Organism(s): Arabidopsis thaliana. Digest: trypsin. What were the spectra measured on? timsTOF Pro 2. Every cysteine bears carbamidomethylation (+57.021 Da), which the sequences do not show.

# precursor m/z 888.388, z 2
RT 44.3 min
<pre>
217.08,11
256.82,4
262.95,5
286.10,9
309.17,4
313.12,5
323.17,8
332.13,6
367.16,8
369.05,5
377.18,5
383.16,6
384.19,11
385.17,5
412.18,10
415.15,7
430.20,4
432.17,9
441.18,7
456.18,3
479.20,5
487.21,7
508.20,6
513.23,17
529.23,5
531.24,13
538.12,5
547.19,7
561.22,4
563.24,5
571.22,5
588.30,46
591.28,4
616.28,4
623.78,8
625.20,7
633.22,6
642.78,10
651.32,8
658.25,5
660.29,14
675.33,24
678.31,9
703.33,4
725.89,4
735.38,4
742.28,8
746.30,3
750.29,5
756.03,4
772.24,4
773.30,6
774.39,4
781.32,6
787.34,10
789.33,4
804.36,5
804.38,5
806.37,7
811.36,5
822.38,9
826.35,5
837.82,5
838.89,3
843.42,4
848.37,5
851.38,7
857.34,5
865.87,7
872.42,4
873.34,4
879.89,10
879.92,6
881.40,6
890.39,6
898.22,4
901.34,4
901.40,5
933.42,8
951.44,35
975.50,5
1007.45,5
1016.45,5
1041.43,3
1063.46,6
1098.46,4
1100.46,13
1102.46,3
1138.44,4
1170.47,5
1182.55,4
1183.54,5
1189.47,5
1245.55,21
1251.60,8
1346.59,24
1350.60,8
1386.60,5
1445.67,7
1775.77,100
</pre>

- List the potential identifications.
  - GGDTVTFM[Oxidation]FESPTQDK, 99%

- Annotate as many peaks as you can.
  y5	588.30
y6	675.33
y7	804.38
y8	951.44
y9	1098.46
y10	1245.55
y11	1346.59
y12	1445.67
b5	430.20
b6	531.24
b7	678.31
b13	1386.60
y7-NH3	787.34
y8-H2O	933.42
y14-H2O++	822.38
y15-NH3++	851.38
b4-H2O	313.12
b5-H2O	412.18
b6-H2O	513.23
b7-H2O	660.29
b11-H2O	1170.47
precursor-NH3++	879.89
precursor	1775.77
internal-FM[Oxidation]FE	571.22